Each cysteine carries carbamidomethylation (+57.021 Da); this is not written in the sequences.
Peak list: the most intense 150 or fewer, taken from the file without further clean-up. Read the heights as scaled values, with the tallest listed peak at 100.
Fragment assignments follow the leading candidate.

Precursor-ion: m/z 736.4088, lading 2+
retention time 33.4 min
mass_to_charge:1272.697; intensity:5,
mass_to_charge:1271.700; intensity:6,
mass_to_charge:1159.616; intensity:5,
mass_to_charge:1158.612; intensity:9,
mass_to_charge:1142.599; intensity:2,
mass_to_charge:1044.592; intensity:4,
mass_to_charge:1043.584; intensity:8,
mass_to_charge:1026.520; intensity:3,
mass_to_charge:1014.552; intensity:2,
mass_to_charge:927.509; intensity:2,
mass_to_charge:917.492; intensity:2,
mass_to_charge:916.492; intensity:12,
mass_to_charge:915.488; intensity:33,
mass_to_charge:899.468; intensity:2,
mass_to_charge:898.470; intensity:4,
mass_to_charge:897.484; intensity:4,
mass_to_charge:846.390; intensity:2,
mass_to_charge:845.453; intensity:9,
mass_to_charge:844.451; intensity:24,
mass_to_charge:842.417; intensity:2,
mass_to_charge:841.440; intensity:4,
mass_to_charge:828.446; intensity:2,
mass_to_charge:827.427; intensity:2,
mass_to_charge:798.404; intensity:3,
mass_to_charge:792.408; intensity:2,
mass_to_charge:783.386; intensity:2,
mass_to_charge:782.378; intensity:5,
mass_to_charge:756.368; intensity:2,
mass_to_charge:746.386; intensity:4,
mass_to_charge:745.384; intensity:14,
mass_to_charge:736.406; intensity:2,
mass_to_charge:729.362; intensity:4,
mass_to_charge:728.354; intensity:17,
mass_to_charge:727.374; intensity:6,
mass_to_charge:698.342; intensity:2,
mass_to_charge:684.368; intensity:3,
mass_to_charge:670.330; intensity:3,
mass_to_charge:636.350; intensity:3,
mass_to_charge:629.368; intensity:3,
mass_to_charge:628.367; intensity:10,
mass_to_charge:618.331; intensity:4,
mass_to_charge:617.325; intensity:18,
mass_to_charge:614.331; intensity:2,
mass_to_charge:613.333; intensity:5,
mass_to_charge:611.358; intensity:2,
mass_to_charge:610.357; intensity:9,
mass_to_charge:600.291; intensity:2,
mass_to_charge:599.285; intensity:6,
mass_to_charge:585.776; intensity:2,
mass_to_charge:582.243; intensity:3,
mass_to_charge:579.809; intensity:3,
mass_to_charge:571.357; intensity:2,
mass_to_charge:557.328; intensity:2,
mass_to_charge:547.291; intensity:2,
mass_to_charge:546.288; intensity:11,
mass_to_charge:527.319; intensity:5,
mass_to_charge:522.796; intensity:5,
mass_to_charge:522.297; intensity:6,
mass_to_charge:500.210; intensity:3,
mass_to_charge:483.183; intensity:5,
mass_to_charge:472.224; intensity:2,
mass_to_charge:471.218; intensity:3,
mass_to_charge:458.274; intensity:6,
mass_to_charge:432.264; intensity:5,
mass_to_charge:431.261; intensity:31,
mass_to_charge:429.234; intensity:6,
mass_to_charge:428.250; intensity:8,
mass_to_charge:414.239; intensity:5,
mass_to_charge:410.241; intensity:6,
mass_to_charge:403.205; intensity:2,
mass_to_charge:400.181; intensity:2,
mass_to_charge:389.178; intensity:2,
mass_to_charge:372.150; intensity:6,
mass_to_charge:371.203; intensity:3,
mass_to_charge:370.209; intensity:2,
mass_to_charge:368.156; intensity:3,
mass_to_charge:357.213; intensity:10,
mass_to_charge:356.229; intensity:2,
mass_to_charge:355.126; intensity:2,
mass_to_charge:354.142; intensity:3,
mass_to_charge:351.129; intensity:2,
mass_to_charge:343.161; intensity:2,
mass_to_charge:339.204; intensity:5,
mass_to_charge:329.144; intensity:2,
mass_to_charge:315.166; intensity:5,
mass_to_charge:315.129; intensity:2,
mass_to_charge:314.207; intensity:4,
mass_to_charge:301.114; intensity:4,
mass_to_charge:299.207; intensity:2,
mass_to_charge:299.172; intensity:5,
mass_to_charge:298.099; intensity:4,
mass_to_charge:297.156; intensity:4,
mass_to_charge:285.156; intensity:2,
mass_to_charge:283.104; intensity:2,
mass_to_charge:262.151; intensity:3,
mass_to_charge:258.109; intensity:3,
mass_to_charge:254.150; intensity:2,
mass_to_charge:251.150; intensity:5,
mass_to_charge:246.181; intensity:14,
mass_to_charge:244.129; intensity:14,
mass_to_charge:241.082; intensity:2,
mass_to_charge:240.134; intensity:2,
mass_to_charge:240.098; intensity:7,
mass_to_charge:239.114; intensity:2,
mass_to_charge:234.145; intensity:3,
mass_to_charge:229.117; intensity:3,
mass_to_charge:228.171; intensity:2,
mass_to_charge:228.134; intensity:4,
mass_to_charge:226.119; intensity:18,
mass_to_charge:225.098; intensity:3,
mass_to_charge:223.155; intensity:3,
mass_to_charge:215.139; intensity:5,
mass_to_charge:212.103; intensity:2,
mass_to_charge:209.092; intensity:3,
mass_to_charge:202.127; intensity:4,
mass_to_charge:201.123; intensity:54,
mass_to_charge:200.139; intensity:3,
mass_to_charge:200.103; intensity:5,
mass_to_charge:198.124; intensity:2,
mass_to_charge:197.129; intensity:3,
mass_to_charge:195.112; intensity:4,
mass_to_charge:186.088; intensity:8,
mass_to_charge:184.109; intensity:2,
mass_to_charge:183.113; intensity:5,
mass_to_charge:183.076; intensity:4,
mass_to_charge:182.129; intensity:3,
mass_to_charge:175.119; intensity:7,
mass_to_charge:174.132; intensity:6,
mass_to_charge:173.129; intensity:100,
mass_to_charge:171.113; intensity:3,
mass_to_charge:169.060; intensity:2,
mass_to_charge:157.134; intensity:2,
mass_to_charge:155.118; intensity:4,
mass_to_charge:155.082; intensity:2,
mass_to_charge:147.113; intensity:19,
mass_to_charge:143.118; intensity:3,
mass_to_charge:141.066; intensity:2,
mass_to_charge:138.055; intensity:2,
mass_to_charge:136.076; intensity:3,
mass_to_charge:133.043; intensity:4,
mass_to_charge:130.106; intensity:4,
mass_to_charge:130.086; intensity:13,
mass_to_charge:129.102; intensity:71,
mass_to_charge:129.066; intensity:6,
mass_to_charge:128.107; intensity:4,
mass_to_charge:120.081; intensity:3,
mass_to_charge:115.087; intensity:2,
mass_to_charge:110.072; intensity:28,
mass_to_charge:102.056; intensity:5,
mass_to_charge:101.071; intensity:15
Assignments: Imm-Q (101.071), y1-H2O (129.102), y1-NH3 (130.086), y1-H2O M+1 (130.106), int. AV-CO (143.118), y1 (147.113), int. AV (171.113), a2 (173.129), a2 M+1 (174.132), b2-H2O (183.113), int. GQ (186.088), int. QA (200.103), int. KA (200.139), b2 (201.123), b2 M+1 (202.127), int. VQ (228.134), y2-H2O (228.171), int. LD (229.117), int. DK (244.129), y2 (246.181), int. GQV (285.156), int. AVQ (299.172), int. KAV (299.207), int. DGQ (301.114), b3 (314.207), int. QAD (315.129), int. DKA (315.166), y3-H2O (356.229), y3-NH3 (357.213), int. AVQA (370.209), int. QADG (372.150), int. DGQV (400.181), y4-NH3 (414.239), b8(2+) (428.250), b4 (429.234), y4 (431.261), y4 M+1 (432.264), y10(2+) (522.297), y10(2+) M+1 (522.796), y5 (546.288), y5 M+1 (547.291), b5 (557.328), y11(2+) (579.809), b6-H2O (610.357), b6-H2O M+1 (611.358), y6 (617.325), y6 M+1 (618.331), b6 (628.367), b6 M+1 (629.368), y12(2+) (636.350), y7-H2O (727.374), y7-NH3 (728.354), y7-NH3 M+1 (729.362), p(2+) (736.406), y7 (745.384), y7 M+1 (746.386), y8-NH3 (827.427), y8 (844.451), y8 M+1 (845.453), y9-H2O (897.484), y9-NH3 (898.470), y9-NH3 M+1 (899.468), y9 (915.488), y9 M+1 (916.492), y9 M+2 (917.492), y10 (1043.584), y10 M+1 (1044.592), y11 (1158.612), y11 M+1 (1159.616), y12 (1271.700), y12 M+1 (1272.697)
ID: TVLDKAVQADGQVK
Match confidence: near certain, 99%
Modifications: none
Chemical formula: C63H110N18O22
Error: -0.8 ppm
Explained intensity: 71%
Source protein: Programmed cell death 6-interacting protein (PDCD6IP, Q8WUM4)
Residues: 497-510
Organism: Homo sapiens
Measured neutral mass: 1470.803 Da
Order not shown by the fragments: T1-V2, G11-Q12

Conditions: This sample is of Homo sapiens origin. Experimental condition: material: primary fibroblasts; treatment: untreated control; extract: cytoplasmic fraction; method: LC-MS/MS data-dependent, Q Exactive, label-free. Cleavage enzyme: trypsin. Peptides were fragmented with HCD.